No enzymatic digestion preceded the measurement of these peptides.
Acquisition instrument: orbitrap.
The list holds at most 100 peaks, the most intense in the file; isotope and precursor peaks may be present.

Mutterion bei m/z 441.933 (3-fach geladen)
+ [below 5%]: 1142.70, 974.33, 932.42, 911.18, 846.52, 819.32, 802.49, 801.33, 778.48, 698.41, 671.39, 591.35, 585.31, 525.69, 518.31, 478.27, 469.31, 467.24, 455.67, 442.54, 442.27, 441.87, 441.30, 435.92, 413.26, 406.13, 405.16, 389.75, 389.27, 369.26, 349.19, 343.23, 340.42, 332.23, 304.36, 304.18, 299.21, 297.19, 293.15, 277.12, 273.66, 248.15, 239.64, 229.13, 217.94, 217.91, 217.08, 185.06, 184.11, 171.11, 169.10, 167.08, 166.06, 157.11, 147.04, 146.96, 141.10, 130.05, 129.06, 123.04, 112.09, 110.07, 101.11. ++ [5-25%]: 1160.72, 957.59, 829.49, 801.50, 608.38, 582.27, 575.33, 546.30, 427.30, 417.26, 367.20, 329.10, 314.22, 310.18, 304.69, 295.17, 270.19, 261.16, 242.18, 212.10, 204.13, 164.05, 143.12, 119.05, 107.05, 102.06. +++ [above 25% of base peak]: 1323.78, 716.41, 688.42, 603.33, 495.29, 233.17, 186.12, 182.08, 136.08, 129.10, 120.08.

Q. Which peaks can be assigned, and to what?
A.
- 182.08: y1
- 310.18: y2
- 367.20: y3
- 495.29: y4
- 248.15: y4++
- 608.38: y5
- 304.69: y5++
- 778.48: y7
- 389.75: y7++
- 270.19: b2
- 417.26: b3
- 546.30: b4
- 273.66: b4++
- 603.33: b5
- 716.41: b6
- 829.49: b7
- 957.59: b8
- 1142.70: b10
- 293.15: y2-NH3
- 349.19: y3-H2O
- 478.27: y4-NH3
- 239.64: y4-NH3++
- 591.35: y5-NH3
- 585.31: b5-H2O
- 698.41: b6-H2O
- 389.27: a3
- 518.31: a4
- 575.33: a5
- 688.42: a6
- 801.50: a7
- 1323.78: prec
- 143.12: GI-CO internal
- 171.11: GI internal
- 186.12: KG internal
- 233.17: LF-CO internal
- 242.18: IK internal
- 261.16: LF internal
- 277.12: FE internal
- 299.21: IKG internal
- 314.22: KGK internal
- 427.30: IKGK internal
- 101.11: immonium K
- 102.06: immonium E
- 112.09: immonium R-NH3
- 120.08: immonium F
- 136.08: immonium Y

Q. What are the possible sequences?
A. RLFEGIIKGKY (99%)

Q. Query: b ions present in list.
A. b2, b3, b4, b5, b6, b7, b8 and b10.

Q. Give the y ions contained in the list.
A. y1, y2, y3, y4, y5 and y7.

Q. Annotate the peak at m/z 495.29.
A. The signal at m/z 495.29 corresponds to y4, namely the last 4 residues (KGKY), charge 1+.